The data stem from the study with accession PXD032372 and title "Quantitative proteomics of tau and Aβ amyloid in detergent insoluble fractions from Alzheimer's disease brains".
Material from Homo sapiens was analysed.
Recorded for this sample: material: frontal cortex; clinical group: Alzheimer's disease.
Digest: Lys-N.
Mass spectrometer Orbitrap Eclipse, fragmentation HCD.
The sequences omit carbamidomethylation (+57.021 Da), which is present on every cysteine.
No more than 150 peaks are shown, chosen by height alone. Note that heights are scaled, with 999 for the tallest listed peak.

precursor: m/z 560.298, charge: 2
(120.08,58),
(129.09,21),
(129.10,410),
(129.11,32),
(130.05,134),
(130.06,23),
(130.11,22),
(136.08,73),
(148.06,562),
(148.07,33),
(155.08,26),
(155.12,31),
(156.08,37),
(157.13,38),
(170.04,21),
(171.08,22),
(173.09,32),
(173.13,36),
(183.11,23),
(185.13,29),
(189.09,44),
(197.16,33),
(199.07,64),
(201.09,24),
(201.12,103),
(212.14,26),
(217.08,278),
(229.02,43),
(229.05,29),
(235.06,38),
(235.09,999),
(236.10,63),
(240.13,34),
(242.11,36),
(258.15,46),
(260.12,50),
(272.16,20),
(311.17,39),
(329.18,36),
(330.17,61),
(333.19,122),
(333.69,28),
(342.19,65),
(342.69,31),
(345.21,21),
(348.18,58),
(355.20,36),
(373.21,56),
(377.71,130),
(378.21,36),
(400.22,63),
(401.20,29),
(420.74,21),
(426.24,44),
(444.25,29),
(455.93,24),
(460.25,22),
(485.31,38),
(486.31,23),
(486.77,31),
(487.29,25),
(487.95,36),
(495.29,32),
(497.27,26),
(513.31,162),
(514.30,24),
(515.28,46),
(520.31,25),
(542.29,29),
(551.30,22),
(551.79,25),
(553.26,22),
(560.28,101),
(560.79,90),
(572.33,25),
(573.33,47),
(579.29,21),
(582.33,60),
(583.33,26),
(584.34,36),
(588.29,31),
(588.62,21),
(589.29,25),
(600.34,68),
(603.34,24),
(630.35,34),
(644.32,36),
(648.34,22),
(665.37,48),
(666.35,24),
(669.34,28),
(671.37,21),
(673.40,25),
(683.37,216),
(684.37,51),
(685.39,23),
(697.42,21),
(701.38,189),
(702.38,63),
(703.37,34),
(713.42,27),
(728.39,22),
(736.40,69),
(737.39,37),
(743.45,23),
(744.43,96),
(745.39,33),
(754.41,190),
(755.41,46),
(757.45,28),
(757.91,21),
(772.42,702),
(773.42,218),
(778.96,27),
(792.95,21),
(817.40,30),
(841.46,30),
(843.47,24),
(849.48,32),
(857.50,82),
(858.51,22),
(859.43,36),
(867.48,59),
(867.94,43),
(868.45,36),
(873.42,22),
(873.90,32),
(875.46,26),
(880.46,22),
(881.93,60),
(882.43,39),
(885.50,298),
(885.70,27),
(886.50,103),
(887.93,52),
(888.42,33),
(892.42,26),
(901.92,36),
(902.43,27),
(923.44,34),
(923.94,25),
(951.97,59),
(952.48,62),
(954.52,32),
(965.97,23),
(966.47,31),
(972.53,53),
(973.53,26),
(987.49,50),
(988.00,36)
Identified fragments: y1-18 at 130.05; y1 at 148.06; int(TA-18) at 155.08; int(AL-28) at 157.13; int(ST-18) at 171.08; int(TA) at 173.09; int(LS-28) at 173.13; int(LS-18) at 183.11; int(AL) at 185.13; int(ST) at 189.09; int(EA) at 201.09; int(LS) at 201.12; y2-18 at 217.08; y2 at 235.09; y2 iso1 at 236.10; b2-18 at 240.13; int(STA-18) at 242.11; b2 at 258.15; int(STA) at 260.12; int(ALS) at 272.16; b3-18 at 311.17; b3 at 329.18; y3-18 at 330.17; b7-18^2+ at 342.19; b7-18^2+ iso1 at 342.69; y3 at 348.18; int(ALST) at 373.21; b8-18^2+ at 377.71; b8-18^2+ iso1 at 378.21; b4 at 400.22; y4-18 at 401.20; a5 at 485.31; b10^2+ at 486.77; b5-18 at 495.29; b5 at 513.31; p-18^2+ at 551.30; p-17^2+ at 551.79; b6-18 at 582.33; b6-18 iso1 at 583.33; b6 at 600.34; b7-18 at 683.37; b7-18 iso1 at 684.37; b7 at 701.38; b7 iso1 at 702.38; a8 at 744.43; b8-18 at 754.41; b8-18 iso1 at 755.41; b8 at 772.42; b8 iso1 at 773.42; b9-18 at 867.48; b9 at 885.50; b9 iso1 at 886.50; b10-18 at 954.52; b10 at 972.53; b10 iso1 at 973.53
Leading candidate: KEAALSTALSE
Probability: 0.99
Modifications: none
Elemental formula: C47H82N12O19
Bonds covered: 9 of 10
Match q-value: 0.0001